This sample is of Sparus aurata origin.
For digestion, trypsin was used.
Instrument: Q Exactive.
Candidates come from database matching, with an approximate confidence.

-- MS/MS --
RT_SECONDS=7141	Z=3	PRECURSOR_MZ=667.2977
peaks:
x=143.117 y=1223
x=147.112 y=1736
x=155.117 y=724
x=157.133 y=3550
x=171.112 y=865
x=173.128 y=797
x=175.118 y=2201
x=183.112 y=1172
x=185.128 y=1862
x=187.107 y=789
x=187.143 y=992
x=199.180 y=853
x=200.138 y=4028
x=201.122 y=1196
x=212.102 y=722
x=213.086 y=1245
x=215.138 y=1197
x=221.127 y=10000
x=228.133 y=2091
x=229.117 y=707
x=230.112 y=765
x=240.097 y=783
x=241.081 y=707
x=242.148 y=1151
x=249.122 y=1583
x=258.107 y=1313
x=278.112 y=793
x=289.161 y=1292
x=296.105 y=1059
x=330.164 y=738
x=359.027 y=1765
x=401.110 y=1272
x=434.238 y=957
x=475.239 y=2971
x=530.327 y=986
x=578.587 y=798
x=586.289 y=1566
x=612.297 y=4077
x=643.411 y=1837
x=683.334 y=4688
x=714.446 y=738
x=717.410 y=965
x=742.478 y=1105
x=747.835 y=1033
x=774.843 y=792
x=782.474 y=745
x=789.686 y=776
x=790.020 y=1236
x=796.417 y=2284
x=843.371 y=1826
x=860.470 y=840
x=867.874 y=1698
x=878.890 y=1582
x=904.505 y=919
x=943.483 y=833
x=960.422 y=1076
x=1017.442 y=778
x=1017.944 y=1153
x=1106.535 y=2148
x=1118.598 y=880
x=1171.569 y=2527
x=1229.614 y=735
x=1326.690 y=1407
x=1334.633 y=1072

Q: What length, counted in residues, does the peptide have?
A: It contains 16 residues.

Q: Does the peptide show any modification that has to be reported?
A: Yes. Reportable: carbamidomethylation on C5.

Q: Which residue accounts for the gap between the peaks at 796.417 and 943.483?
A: The gap comes to 147.066. The residue that fits is phenylalanine (F), residue mass 147.068.

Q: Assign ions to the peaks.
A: 175.12 is y1, 289.16 is y2, 475.24 is y3, 612.30 is y4, 683.33 is y5, 796.42 is y6, 943.48 is y7, 1171.57 is y10, 586.29 is y10++, 1334.63 is y11, 747.84 is y12++, 249.12 is b2, 867.87 is y14-NH3++, 221.13 is a2, 278.11 is int(YGG)

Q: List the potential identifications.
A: TFQEC(+57.02)YGGNFLAHWNR - 0.99

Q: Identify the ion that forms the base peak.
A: Peak at m/z 221.127, assigned a2: the first 2 residues (TF), charge 1+, minus CO.

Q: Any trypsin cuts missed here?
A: No site was missed.